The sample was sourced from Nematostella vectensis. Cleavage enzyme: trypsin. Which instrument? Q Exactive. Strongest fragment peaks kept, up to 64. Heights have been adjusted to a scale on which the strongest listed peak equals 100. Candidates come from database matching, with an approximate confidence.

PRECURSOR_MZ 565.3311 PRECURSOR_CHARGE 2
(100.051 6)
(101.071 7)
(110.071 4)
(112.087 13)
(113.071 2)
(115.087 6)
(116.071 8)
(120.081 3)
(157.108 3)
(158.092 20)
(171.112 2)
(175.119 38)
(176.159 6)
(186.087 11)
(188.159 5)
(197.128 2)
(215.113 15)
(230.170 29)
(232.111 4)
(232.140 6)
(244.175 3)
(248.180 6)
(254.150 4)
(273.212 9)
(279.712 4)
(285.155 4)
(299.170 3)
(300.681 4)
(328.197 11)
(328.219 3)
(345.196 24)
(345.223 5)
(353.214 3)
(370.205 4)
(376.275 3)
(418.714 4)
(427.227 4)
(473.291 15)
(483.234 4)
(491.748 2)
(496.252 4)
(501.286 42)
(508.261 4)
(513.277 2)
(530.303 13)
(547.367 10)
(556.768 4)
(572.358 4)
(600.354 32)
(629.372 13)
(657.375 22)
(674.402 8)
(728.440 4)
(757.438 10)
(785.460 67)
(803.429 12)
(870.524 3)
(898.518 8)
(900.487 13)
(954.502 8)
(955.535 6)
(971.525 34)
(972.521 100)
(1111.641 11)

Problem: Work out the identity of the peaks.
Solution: y1 175.119, y2 232.140, y3 345.223, y5 530.303, y6 629.372, y7 728.440, y8 785.460, b1 345.196, b3 501.286, b4 600.354, b5 657.375, b7 898.518, b8 955.535, y1-H2O 157.108, y1-NH3 158.092, y2-NH3 215.113, y3-NH3 328.197, y5-NH3 513.277, a4 572.358, a7 870.524, int(LG) 171.112, int(GQ) 186.087, int(VGQ) 285.155, int(GQL) 299.170, Imm-Q 101.071, Imm-R-NH3 112.087, cleaved tag 230.170

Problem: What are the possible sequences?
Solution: [TMT6plex]-DGVVGQLGR, 99%